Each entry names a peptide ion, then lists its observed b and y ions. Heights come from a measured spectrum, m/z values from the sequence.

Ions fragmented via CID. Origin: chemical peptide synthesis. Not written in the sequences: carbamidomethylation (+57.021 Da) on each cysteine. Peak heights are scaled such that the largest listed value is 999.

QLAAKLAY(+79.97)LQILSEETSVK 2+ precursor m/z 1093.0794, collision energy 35
m/z=779.378, I=999 = y7+
m/z=892.462, I=899 = y8+
m/z=1673.840, I=519 = y14+
m/z=1246.689, I=490 = y11+
m/z=1133.605, I=420 = y10+
m/z=1005.546, I=410 = y9+
m/z=1560.756, I=390 = y13+
m/z=1489.719, I=370 = y12+
m/z=972.508, I=340 = y17++
m/z=901.471, I=330 = y15++
m/z=936.990, I=300 = y16++
m/z=780.881, I=260 = y13++
m/z=590.810, I=210 = b10++
m/z=692.346, I=190 = y6+
m/z=563.304, I=180 = y5+
m/z=434.261, I=120 = y4+
m/z=1029.050, I=110 = y18++
m/z=1020.027, I=70 = b18++
m/z=970.492, I=60 = b17++
m/z=333.213, I=50 = y3+
m/z=696.440, I=50 = b7+
m/z=939.470, I=50 = b8+
m/z=384.224, I=30 = b4+
m/z=811.931, I=30 = b14++
m/z=1052.554, I=30 = b9+
m/z=512.319, I=20 = b5+
m/z=625.403, I=20 = b6+
m/z=837.424, I=20 = y14++
m/z=926.976, I=20 = b16++
m/z=1801.935, I=20 = y15+
m/z=623.848, I=10 = y11++
m/z=1293.697, I=10 = b11+
m/z=1944.009, I=10 = y17+

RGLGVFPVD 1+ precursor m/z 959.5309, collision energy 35
m/z=826.493, I=999 = b8+
m/z=630.372, I=400 = b6+
m/z=477.234, I=120 = y4+
m/z=483.304, I=110 = b5+
m/z=330.166, I=100 = y3+
m/z=727.425, I=90 = b7+
m/z=803.430, I=50 = y8+
m/z=384.235, I=40 = b4+
m/z=746.408, I=40 = y7+
m/z=327.214, I=20 = b3+

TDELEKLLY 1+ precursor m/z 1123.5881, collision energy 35
m/z=942.514, I=999 = b8+
m/z=829.430, I=679 = b7+
m/z=588.251, I=150 = b5+
m/z=716.346, I=120 = b6+
m/z=907.513, I=60 = y7+
m/z=536.344, I=50 = y4+
m/z=459.209, I=40 = b4+
m/z=665.387, I=20 = y5+
m/z=778.471, I=20 = y6+
m/z=346.124, I=10 = b3+

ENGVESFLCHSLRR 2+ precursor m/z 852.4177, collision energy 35
m/z=787.896, I=999 = y13++
m/z=588.309, I=577 = y9++
m/z=1529.717, I=230 = b13+
m/z=730.875, I=115 = y12++
m/z=828.426, I=115 = y6+
m/z=687.311, I=77 = b12++
m/z=765.362, I=77 = b13++
m/z=471.259, I=38 = y7++
m/z=702.364, I=38 = y11++

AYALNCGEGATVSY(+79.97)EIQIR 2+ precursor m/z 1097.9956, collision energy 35
m/z=988.450, I=999 = y7+
m/z=1316.625, I=509 = y11+
m/z=1188.566, I=500 = y9+
m/z=1502.689, I=280 = y13+
m/z=945.427, I=220 = y16++
m/z=1087.518, I=220 = y8+
m/z=980.945, I=200 = y17++
m/z=1207.541, I=190 = b12+
m/z=901.418, I=170 = y6+
m/z=1259.603, I=170 = y10+
m/z=1007.425, I=150 = b10+
m/z=658.388, I=140 = y5+
m/z=888.885, I=140 = y15++
m/z=879.367, I=120 = b8+
m/z=416.262, I=110 = y3+
m/z=936.388, I=100 = b9+
m/z=1779.729, I=100 = b16+
m/z=529.346, I=80 = y4+
m/z=1666.646, I=80 = b15+
m/z=831.863, I=70 = y14++
m/z=1662.719, I=70 = y14+
m/z=1537.603, I=60 = b14+
m/z=1776.762, I=60 = y15+
m/z=693.302, I=50 = b6+
m/z=1062.477, I=50 = y18++
m/z=1294.573, I=50 = b13+
m/z=1907.788, I=50 = b17+
m/z=658.816, I=40 = y11++
m/z=594.787, I=30 = y9++
m/z=1445.667, I=30 = y12+
m/z=1889.846, I=30 = y16+
m/z=533.272, I=20 = b5+
m/z=750.324, I=20 = b7+
m/z=1108.473, I=20 = b11+
m/z=419.229, I=10 = b4+
m/z=723.337, I=10 = y12++
m/z=751.848, I=10 = y13++

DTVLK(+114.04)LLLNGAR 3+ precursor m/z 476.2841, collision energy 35
m/z=556.351, I=999 = y9++
m/z=605.885, I=659 = y10++
m/z=417.220, I=340 = y4+
m/z=499.809, I=320 = y8++
m/z=530.305, I=320 = y5+
m/z=449.274, I=230 = b7++
m/z=505.816, I=180 = b8++
m/z=378.740, I=150 = y7++
m/z=303.178, I=110 = y3+
m/z=429.234, I=110 = b4+
m/z=316.150, I=100 = b3+
m/z=656.409, I=100 = y11++
m/z=217.082, I=90 = b2+
m/z=265.656, I=90 = y5++
m/z=322.198, I=70 = y6++
m/z=562.837, I=70 = b9++
m/z=784.456, I=60 = b6+
m/z=897.540, I=60 = b7+
m/z=643.389, I=50 = y6+
m/z=671.372, I=50 = b5+
m/z=392.732, I=40 = b6++
m/z=175.119, I=20 = y1+
m/z=246.156, I=10 = y2+
m/z=591.348, I=10 = b10++
m/z=756.473, I=10 = y7+